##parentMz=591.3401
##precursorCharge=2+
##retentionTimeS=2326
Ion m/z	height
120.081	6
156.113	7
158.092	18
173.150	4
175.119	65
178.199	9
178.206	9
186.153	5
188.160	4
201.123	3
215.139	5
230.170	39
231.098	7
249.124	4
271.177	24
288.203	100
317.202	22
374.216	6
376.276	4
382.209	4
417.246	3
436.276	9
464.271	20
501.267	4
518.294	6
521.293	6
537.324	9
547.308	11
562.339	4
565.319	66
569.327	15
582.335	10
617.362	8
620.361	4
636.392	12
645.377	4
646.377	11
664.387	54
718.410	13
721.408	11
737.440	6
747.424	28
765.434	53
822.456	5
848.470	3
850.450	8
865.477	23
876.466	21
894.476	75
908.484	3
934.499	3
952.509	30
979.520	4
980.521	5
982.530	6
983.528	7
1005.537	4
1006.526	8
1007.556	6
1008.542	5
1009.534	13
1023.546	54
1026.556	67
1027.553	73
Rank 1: [TMT6plex]-SFTVTELR
Certainty: very high, 99%
Mods: a TMT 6/10/11-plex tag on the N-terminus
Molecular formula: C50[13C]4H89N12[15N]O16
Precursor error: +0.1 ppm
Intensity explained: 65%
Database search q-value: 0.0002
Protein match: Endoribonuclease LACTB2 (Lactb2, Q99KR3)
Order not shown by the fragments: none
Ion assignments: 288.203 (y2); 894.476 (b6); 565.319 (b3); 175.119 (y1); 664.387 (b4); 765.434 (b5); 230.170 (intact tag); 747.424 (b5-H2O); 271.177 (y2-NH3); 865.477 (y7); 317.202 (b1); 876.466 (b6-H2O); 464.271 (b2); 158.092 (y1-NH3); 718.410 (y6); 636.392 (a4); 547.308 (b3-H2O); 646.377 (b4-H2O); 582.335 (prec-H2O^2); 436.276 (a2); 537.324 (a3); 617.362 (y5); 231.098 (internal TE); 1007.556 (b7); 518.294 (y4); 737.440 (a5); 120.081 (immonium F); 249.124 (internal FT); 501.267 (y4-NH3); 417.246 (y3); 201.123 (internal TV)

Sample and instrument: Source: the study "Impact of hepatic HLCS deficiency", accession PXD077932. Sampled organism(s): Mus musculus. The sample: run type: fraction series; material: liver; genotype: Hlcs floxed; time: 24 h fasted; tmt mix: eGFP-injected control and iCre-injected Hlcs liver knockout; fraction: 2. Proteolysis: trypsin. Fragmentation by HCD; spectra measured on Orbitrap Fusion Lumos.